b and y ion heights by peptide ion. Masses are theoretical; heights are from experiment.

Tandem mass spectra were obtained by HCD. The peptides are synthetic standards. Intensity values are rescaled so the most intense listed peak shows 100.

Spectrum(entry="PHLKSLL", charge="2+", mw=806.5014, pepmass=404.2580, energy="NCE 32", mz=np.array([235.119, 355.732, 132.102, 460.313, 573.397, 710.456, 348.203, 563.330, 245.186, 338.711, 476.298, 282.169, 332.218]), rel=np.array([100, 58, 37, 23, 20, 17, 14, 10, 9, 6, 6, 5, 2]), ann=["b(2)", "y(6)^2", "y(1)", "y(4)", "y(5)", "y(6)", "b(3)", "b(5)", "y(2)", "b(6)^2", "b(4)", "b(5)^2", "y(3)"])

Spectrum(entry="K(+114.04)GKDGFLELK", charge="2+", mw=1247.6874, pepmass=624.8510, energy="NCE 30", mz=np.array([147.113, 260.197, 989.505, 495.256, 1102.589, 860.462, 1006.557, 747.378, 821.440, 706.413, 389.239, 543.289, 551.798, 949.535, 428.262, 430.735, 300.167, 502.324, 600.310]), rel=np.array([100, 91, 84, 40, 40, 29, 28, 24, 24, 16, 14, 14, 12, 11, 10, 10, 9, 9, 5]), ann=["y(1)", "y(2)", "b(8)", "b(8)^2", "b(9)", "b(7)", "y(9)", "b(6)", "y(7)", "y(6)", "y(3)", "b(4)", "b(9)^2", "y(8)", "b(3)", "b(7)^2", "b(2)", "y(4)", "b(5)"])

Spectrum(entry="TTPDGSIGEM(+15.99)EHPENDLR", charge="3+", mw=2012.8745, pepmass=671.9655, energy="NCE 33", mz=np.array([288.203, 743.368, 672.320, 857.870, 800.357, 858.384, 906.397, 203.103, 671.788, 880.427, 728.330, 771.846, 175.119, 1009.470, 440.717, 517.273, 1005.419, 1342.569, 300.155, 372.188, 578.756, 646.315, 1156.505]), rel=np.array([100, 81, 56, 29, 26, 23, 21, 20, 20, 19, 14, 8, 6, 6, 5, 5, 5, 5, 2, 2, 2, 2, 2]), ann=["y(2)", "y(6)", "b(7)", "y(15)^2", "y(14)^2", "b(9)", "y(16)^2", "b(2)", "y(11)^2", "y(7)", "y(12)^2", "y(13)^2", "y(1)", "y(8)", "y(7)^2", "y(4)", "b(10)", "y(11)", "b(3)", "y(6)^2", "y(9)^2", "y(5)", "y(9)"])

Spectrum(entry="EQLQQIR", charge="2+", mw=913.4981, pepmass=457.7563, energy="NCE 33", mz=np.array([657.404, 544.320, 175.119, 416.262, 288.203, 258.108]), rel=np.array([100, 89, 66, 56, 27, 13]), ann=["y(5)", "y(4)", "y(1)", "y(3)", "y(2)", "b(2)"])

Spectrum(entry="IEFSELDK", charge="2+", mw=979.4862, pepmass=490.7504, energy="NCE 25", mz=np.array([738.367, 243.134, 867.409, 591.298, 262.140, 375.224, 147.113, 369.687, 390.202, 504.266]), rel=np.array([100, 48, 42, 12, 3, 3, 2, 2, 2, 2]), ann=["y(6)", "b(2)", "y(7)", "y(5)", "y(2)", "y(3)", "y(1)", "y(6)^2", "b(3)", "y(4)"])

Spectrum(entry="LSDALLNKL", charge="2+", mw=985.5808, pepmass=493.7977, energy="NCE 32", mz=np.array([873.504, 786.472, 374.240, 487.324, 201.123, 387.187, 260.197, 600.408, 671.445, 316.150, 500.271, 855.493]), rel=np.array([100, 71, 68, 57, 56, 54, 52, 47, 42, 39, 20, 10]), ann=["y(8)", "y(7)", "y(3)", "y(4)", "b(2)", "b(4)", "y(2)", "y(5)", "y(6)", "b(3)", "b(5)", "b(8)"])

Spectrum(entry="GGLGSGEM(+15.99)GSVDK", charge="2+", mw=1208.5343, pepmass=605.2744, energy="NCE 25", mz=np.array([982.415, 838.361, 548.253, 491.711, 925.393, 228.134, 285.156, 262.140, 372.188, 505.262, 652.297, 781.340, 147.113, 361.208, 463.200, 576.764, 448.240, 1063.436, 419.684, 705.287, 948.409, 558.252, 429.209, 849.341, 762.309, 115.050, 1095.499]), rel=np.array([100, 70, 68, 60, 56, 36, 34, 29, 24, 23, 22, 15, 13, 12, 12, 11, 6, 6, 5, 5, 5, 4, 3, 3, 2, 1, 1]), ann=["y(10)", "y(8)", "y(11)^2", "y(10)^2", "y(9)", "b(3)", "b(4)", "y(2)", "b(5)", "y(5)", "y(6)", "y(7)", "y(1)", "y(3)", "y(9)^2", "y(12)^2", "y(4)", "b(12)", "y(8)^2", "b(8)", "b(11)", "b(7)", "b(6)", "b(10)", "b(9)", "b(2)", "y(11)"])

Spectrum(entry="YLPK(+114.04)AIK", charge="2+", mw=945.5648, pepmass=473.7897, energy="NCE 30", mz=np.array([670.425, 335.716, 277.155, 147.113, 573.372, 331.234, 392.258, 260.197, 783.509]), rel=np.array([100, 60, 12, 10, 4, 3, 3, 2, 2]), ann=["y(5)", "y(5)^2", "b(2)", "y(1)", "y(4)", "y(3)", "y(6)^2", "y(2)", "y(6)"])

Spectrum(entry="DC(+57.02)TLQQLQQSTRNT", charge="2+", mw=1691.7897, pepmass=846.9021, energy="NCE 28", mz=np.array([834.406, 377.113, 1075.549, 578.289, 706.348, 947.490, 1203.608, 276.065, 491.257, 490.197, 746.314, 859.398, 390.210, 618.255, 1316.692, 234.108, 1115.515, 987.456, 1417.739, 602.307, 730.352, 658.849, 709.373, 789.389, 1459.696, 1202.547, 120.066]), rel=np.array([100, 83, 81, 80, 77, 75, 71, 43, 34, 33, 32, 32, 29, 24, 15, 8, 8, 7, 6, 5, 4, 3, 3, 3, 3, 2, 1]), ann=["y(7)", "b(3)", "y(9)", "y(5)", "y(6)", "y(8)", "y(10)", "b(2)", "y(4)", "b(4)", "b(6)", "b(7)", "y(3)", "b(5)", "y(11)", "y(2)", "b(9)", "b(8)", "y(12)", "y(10)^2", "b(12)^2", "y(11)^2", "y(12)^2", "y(13)^2", "b(12)", "b(10)", "y(1)"])

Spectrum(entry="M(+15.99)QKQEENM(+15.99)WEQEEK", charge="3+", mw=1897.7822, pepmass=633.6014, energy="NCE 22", mz=np.array([848.378, 526.213, 662.299, 812.351, 555.232, 533.257, 452.695, 498.211, 619.252, 147.113, 276.101, 276.155, 619.753, 790.340, 748.304, 995.414, 683.774, 747.803, 395.674, 405.198, 424.693, 661.297, 1109.457, 876.846, 684.275, 1051.418, 904.383, 532.255, 876.381, 331.152]), rel=np.array([100, 90, 67, 51, 41, 38, 35, 35, 31, 29, 29, 26, 25, 21, 20, 20, 19, 18, 17, 17, 16, 16, 15, 14, 13, 13, 12, 4, 4, 3]), ann=["y(6)", "b(8)^2", "y(5)", "y(12)^2", "y(8)^2", "y(4)", "b(7)^2", "y(7)^2", "b(9)^2", "y(1)", "b(2)", "y(2)", "y(9)^2", "b(6)", "y(11)^2", "y(7)", "b(10)^2", "b(11)^2", "b(6)^2", "y(3)", "y(6)^2", "b(5)", "y(8)", "b(13)^2", "y(10)^2", "b(8)", "b(7)", "b(4)", "y(13)^2", "b(5)^2"])

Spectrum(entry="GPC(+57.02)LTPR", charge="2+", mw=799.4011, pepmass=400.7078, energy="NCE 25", mz=np.array([646.334, 486.303, 372.197, 373.219, 315.112, 155.081, 272.172, 175.119, 323.671, 428.196, 529.244]), rel=np.array([100, 66, 57, 44, 35, 24, 18, 9, 7, 3, 2]), ann=["y(5)", "y(4)", "y(6)^2", "y(3)", "b(3)", "b(2)", "y(2)", "y(1)", "y(5)^2", "b(4)", "b(5)"])

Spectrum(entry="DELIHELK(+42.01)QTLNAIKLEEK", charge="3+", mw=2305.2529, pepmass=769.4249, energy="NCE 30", mz=np.array([944.541, 918.515, 245.077, 358.161, 625.325, 1020.536, 850.430, 276.155, 759.461, 830.498, 646.377, 774.407, 510.772, 1057.625, 975.057, 737.346, 518.282, 1158.673, 1016.060, 608.304, 147.113, 574.801, 849.985, 472.774, 1148.595, 579.840, 1249.642, 529.316, 785.464, 405.198, 471.245, 728.922, 1031.599, 643.869, 951.538, 1080.581, 1286.731, 738.888, 415.753, 681.867, 1362.726, 1476.769, 1660.891, 380.234, 1547.806, 830.949]), rel=np.array([100, 93, 68, 68, 52, 49, 45, 41, 41, 37, 36, 34, 32, 30, 28, 26, 24, 23, 22, 21, 20, 20, 20, 18, 18, 14, 14, 12, 12, 11, 11, 11, 11, 10, 9, 9, 9, 6, 5, 5, 3, 3, 3, 2, 2, 1]), ann=["y(8)", "y(15)^2", "b(2)", "b(3)", "b(10)^2", "b(8)", "b(7)", "y(2)", "y(6)", "y(7)", "y(5)", "b(13)^2", "b(8)^2", "y(9)", "y(16)^2", "b(6)", "y(4)", "y(10)", "b(17)^2", "b(5)", "y(1)", "b(9)^2", "y(14)^2", "y(8)^2", "b(9)", "y(10)^2", "b(10)", "y(9)^2", "y(13)^2", "y(3)", "b(4)", "y(12)^2", "y(17)^2", "y(11)^2", "b(16)^2", "b(18)^2", "y(11)", "b(12)^2", "y(7)^2", "b(11)^2", "b(11)", "b(12)", "b(14)", "y(6)^2", "b(13)", "b(14)^2"])

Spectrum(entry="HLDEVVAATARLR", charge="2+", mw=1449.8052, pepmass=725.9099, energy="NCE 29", mz=np.array([543.325, 251.150, 175.119, 594.288, 600.838, 657.380, 758.463, 857.532, 1200.670, 366.177, 495.220, 693.357, 956.600]), rel=np.array([100, 67, 33, 33, 33, 33, 33, 33, 33, 17, 17, 17, 17]), ann=["y(10)^2", "b(2)", "y(1)", "b(5)", "y(11)^2", "y(12)^2", "y(7)", "y(8)", "y(11)", "b(3)", "b(4)", "b(6)", "y(9)"])

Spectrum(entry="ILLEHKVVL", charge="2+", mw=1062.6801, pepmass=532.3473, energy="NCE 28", mz=np.array([227.175, 419.263, 466.800, 475.805, 837.519, 833.524, 231.170, 595.393, 724.435, 417.266, 734.456, 132.102, 458.334, 950.603, 340.259, 932.593, 606.361, 298.200, 362.721, 469.302, 367.732]), rel=np.array([100, 65, 65, 64, 61, 36, 35, 32, 27, 25, 15, 13, 13, 13, 10, 10, 6, 4, 4, 4, 2]), ann=["b(2)", "y(7)^2", "b(8)^2", "y(8)^2", "y(7)", "b(7)", "y(2)", "y(5)", "y(6)", "b(7)^2", "b(6)", "y(1)", "y(4)", "y(8)", "b(3)", "b(8)", "b(5)", "y(5)^2", "y(6)^2", "b(4)", "b(6)^2"])